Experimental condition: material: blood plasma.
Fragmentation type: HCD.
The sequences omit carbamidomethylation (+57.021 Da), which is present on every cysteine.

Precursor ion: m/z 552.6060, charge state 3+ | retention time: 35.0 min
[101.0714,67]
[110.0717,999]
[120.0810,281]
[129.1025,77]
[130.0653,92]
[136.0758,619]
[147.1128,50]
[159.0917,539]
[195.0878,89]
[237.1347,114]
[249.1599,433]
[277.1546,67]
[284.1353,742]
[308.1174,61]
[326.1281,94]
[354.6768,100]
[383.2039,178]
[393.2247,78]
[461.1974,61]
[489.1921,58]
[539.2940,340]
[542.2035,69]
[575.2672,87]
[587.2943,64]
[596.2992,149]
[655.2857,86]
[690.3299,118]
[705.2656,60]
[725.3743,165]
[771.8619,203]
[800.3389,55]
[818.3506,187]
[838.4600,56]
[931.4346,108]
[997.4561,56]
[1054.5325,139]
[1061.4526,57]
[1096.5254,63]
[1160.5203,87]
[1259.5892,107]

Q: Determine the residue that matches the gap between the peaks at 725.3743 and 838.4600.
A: Measured gap 113.0857 versus residue mass 113.0841: a match to leucine or isoleucine (L/I).

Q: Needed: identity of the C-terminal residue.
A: A, alanine.

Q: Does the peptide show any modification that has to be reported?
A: None to report.

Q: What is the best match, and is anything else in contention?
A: {"IYGMHSELWGVVHGA": "99%"}

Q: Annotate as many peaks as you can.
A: y3 at 284.1353, y4 at 383.2039, y6 at 539.2940, y7 at 725.3743, y8 at 838.4600, y10 at 1054.5325, y11 2+ at 596.2992, y13 2+ at 690.3299, y14 2+ at 771.8619, b2 at 277.1546, b7 at 818.3506, b8 at 931.4346, y11-H2O 2+ at 587.2943, b7-H2O at 800.3389, a2 at 249.1599, internal-HG at 195.0878, internal-VH at 237.1347, internal-GMH at 326.1281, internal-GVVH at 393.2247, internal-YGMH at 489.1921, imm(H) at 110.0717, imm(Y) at 136.0758, imm(W) at 159.0917

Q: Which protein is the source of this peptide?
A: Angiotensinogen (AGT, P01019), residues 108 to 122.